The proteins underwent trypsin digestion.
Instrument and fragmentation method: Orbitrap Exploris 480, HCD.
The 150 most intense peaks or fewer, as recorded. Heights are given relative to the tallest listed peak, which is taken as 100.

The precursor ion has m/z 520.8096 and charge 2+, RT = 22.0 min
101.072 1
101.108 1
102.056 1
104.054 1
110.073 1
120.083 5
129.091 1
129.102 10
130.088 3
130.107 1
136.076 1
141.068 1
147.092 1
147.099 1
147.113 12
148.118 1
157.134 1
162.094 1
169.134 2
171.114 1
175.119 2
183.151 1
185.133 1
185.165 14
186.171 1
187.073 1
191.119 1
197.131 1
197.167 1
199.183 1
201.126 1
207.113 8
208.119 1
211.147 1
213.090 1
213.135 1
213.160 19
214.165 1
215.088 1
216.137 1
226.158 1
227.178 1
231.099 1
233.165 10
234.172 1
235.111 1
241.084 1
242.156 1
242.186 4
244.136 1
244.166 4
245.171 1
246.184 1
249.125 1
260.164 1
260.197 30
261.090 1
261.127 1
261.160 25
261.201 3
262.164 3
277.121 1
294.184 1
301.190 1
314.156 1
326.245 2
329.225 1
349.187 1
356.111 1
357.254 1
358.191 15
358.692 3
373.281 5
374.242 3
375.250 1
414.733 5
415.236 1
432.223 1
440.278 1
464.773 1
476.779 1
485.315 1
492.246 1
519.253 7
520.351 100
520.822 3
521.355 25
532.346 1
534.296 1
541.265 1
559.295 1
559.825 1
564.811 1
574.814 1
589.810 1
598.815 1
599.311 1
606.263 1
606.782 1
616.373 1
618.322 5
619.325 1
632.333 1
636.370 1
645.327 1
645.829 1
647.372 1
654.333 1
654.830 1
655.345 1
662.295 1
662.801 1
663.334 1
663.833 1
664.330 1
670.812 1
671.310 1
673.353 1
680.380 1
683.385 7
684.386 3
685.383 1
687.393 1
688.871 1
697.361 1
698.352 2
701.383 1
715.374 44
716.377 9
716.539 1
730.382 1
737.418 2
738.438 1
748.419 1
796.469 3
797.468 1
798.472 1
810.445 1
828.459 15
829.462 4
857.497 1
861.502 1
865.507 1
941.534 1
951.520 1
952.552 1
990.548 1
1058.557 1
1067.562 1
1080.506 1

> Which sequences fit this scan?
1. VILPVSQER: 99%

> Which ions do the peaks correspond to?
- imm Q, 101.072
- imm E, 102.056
- PV-CO internal, 169.134
- y1, 175.119
- a2, 185.165
- a2 M+1, 186.171
- PV internal, 197.131
- b2, 213.160
- b2 M+1, 214.165
- IL internal, 227.178
- b3, 326.245
- y6-H2O++, 349.187
- y6++, 358.191
- y6++ M+1, 358.692
- y7++, 414.733
- y7++ M+1, 415.236
- y3, 432.223
- PVSQE internal, 541.265
- y5, 618.322
- y5 M+1, 619.325
- y6-H2O, 697.361
- y6-NH3, 698.352
- y6, 715.374
- y6 M+1, 716.377
- y7-H2O, 810.445
- y7, 828.459
- y7 M+1, 829.462
- y8, 941.534
Probably mixed in: GSSVIKELTDTGKVK, charge 3, m/z 521.30; its peaks: y1 147.113, y5 532.346, y6 647.372, b7 701.383, y7 748.419, y8 861.502, y9 990.548